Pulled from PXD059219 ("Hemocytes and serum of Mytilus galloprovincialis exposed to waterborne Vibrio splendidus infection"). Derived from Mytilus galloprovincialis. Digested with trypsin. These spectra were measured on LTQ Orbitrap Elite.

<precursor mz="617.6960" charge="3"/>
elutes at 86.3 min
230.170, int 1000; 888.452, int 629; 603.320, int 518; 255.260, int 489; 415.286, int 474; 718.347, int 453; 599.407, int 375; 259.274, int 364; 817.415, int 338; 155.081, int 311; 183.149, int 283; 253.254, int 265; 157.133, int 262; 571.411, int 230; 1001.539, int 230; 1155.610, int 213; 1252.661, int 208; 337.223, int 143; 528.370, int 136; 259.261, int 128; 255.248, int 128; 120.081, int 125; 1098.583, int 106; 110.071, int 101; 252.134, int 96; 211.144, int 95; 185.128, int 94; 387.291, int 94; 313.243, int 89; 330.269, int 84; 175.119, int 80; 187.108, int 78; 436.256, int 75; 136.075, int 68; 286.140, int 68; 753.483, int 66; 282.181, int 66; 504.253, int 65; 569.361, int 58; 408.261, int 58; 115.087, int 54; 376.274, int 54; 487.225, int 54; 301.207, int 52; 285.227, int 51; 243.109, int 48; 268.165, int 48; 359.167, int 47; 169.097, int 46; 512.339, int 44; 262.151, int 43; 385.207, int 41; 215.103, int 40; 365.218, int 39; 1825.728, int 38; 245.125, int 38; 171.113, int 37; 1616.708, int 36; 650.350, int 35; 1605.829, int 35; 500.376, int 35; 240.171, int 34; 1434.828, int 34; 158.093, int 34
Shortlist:
1. ALGK[+229.1629]PGPLAVDVQNSR | 99%
Molecular formula: C78[13C]4H140N23[15N]O24
Calculated mass: 1850.0577 Da
Matched intensity: 59%
Backbone bonds with an ion: 12 of 15
Annotation:
whole tag 230.17
y8 888.45
y5 603.32
y6 718.35
b4 599.41
y7 817.42
a2 157.13
a4 571.41
y9 1001.54
y11 1155.61
y12 1252.66
internal-LGK[+229.1629] 528.37
y10 1098.58
internal-PGP 252.13
b2 185.13
y1 175.12
internal-PGPLA 436.26
internal-AVD 286.14
b6 753.48
internal-PLA 282.18
y4 504.25
internal-GK[+229.1629]PG 569.36
y4-17 487.23
internal-GPL 268.17
y3-17 359.17
internal-GK[+229.1629]P 512.34
y2 262.15
internal-AVDV 385.21
internal-PGPL 365.22
y2-17 245.13
y1-17 158.09